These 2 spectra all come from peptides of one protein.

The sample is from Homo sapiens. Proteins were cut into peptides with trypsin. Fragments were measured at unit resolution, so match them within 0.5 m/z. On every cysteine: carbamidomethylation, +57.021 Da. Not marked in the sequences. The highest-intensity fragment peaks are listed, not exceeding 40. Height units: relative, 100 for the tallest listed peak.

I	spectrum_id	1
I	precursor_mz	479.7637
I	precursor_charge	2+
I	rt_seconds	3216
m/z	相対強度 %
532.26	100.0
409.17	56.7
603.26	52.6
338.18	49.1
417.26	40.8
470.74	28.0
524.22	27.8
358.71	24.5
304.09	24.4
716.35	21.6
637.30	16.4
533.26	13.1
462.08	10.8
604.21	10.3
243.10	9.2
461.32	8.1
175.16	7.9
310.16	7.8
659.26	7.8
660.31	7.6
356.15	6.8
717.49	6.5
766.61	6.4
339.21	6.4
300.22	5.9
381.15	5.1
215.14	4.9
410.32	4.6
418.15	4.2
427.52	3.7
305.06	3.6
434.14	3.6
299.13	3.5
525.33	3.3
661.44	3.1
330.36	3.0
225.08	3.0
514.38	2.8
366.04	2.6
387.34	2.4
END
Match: ELLADLER (prob. 0.99)
Ions assigned:
* 175.16 = y1
* 304.09 = y2
* 417.26 = y3
* 532.26 = y4
* 603.26 = y5
* 716.35 = y6
* 358.71 = y6++
* 243.10 = b2
* 356.15 = b3
* 225.08 = b2-H2O
* 338.18 = b3-H2O
* 409.17 = b4-H2O
* 524.22 = b5-H2O
* 637.30 = b6-H2O
* 215.14 = a2
* 470.74 = prec-H2O++
* 410.32 = b4-H2O iso1
* 418.15 = y3 iso1
* 525.33 = b5-H2O iso1
* 533.26 = y4 iso1
* 604.21 = y5 iso1
* 717.49 = y6 iso1

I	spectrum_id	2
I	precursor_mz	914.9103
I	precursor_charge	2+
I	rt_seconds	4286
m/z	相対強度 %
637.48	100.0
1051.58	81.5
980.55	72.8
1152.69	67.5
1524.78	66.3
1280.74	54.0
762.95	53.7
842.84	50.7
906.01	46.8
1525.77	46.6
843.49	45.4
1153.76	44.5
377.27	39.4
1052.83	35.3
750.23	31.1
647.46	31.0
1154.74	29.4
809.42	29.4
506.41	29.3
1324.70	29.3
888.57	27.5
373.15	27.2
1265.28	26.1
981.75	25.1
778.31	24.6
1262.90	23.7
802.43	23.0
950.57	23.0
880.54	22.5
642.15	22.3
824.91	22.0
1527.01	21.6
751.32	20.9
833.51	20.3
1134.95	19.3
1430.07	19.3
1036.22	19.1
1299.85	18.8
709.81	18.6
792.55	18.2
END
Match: GSCPFQTATELMETTR (prob. 0.99)
Ions assigned:
* 377.27 = y3
* 506.41 = y4
* 637.48 = y5
* 750.23 = y6
* 980.55 = y8
* 1051.58 = y9
* 1152.69 = y10
* 1280.74 = y11
* 1524.78 = y13
* 762.95 = y13++
* 842.84 = y14++
* 778.31 = b7
* 950.57 = b9
* 906.01 = prec-H2O++
* 1153.76 = y10 iso1
* 1525.77 = y13 iso1

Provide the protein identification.
ATP-dependent DNA helicase Q5 (RECQL5, O94762).

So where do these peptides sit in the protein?
ELLADLER (111-118), GSCPFQTATELMETTR (662-677).

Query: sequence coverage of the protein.
They account for 24 of the protein's 991 residues (2%).